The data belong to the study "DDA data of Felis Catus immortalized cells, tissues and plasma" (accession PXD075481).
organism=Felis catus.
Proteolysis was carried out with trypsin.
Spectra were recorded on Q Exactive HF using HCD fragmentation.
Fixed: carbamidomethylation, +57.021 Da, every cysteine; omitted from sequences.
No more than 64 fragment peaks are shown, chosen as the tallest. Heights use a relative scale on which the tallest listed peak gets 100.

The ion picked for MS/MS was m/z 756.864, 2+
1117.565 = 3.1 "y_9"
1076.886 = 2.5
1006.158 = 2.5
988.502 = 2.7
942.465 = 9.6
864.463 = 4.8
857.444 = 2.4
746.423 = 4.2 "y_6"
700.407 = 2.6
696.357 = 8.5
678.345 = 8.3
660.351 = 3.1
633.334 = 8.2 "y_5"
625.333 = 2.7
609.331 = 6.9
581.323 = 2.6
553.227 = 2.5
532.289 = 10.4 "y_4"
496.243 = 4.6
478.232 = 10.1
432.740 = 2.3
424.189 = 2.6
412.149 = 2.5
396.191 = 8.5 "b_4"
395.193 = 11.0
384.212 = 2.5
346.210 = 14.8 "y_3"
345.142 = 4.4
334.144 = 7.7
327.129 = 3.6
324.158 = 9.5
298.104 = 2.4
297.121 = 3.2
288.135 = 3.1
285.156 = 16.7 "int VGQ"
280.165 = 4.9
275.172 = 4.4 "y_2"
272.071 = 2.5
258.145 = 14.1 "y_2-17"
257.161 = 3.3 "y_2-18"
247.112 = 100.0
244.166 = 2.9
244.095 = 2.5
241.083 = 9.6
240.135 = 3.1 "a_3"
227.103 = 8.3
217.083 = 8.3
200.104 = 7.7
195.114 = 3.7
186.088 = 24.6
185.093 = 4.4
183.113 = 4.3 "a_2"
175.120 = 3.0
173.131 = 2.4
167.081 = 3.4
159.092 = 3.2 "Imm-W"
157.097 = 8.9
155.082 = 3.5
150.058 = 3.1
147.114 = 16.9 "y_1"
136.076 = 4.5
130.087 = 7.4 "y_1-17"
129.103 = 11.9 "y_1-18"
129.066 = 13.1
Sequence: (pyro)-QVGQENQLTWAQK
Assignment confidence: 90%
Intensity explained: 28%
Source protein: maleylacetoacetate isomerase (GSTZ1, A0ABI7ZPM4)
Location: 128-140
Protein's organism: Felis catus
Observed mass: 1511.713 Da